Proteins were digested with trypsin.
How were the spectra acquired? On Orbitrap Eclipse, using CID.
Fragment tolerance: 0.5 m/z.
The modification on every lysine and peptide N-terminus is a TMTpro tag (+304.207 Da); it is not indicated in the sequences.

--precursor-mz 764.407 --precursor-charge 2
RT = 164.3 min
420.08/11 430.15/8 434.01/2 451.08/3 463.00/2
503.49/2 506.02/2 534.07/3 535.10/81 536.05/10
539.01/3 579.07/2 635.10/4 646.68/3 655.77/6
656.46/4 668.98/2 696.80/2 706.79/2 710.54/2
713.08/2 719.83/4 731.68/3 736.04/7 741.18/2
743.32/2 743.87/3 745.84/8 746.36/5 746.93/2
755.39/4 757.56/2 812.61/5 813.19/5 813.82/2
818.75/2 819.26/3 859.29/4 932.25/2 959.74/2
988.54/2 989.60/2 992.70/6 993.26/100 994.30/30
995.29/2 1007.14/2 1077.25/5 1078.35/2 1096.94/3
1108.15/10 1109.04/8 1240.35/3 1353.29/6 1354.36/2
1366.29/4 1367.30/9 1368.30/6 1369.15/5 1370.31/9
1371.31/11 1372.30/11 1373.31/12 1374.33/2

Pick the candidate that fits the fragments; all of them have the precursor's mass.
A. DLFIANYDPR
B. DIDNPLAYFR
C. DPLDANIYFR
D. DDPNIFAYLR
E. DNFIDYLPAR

Answer: D

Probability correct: 95%
Peaks accounted for: 451.08 (y3) | 993.26 (y8) | 1108.15 (y9) | 420.08 (b1) | 535.10 (b2) | 859.29 (b5) | 1077.25 (b7) | 1240.35 (b8) | 755.39 (precursor-18^2) | 536.05 (b2 isotope) | 994.30 (y8 isotope) | 1078.35 (b7 isotope) | 1109.04 (y9 isotope)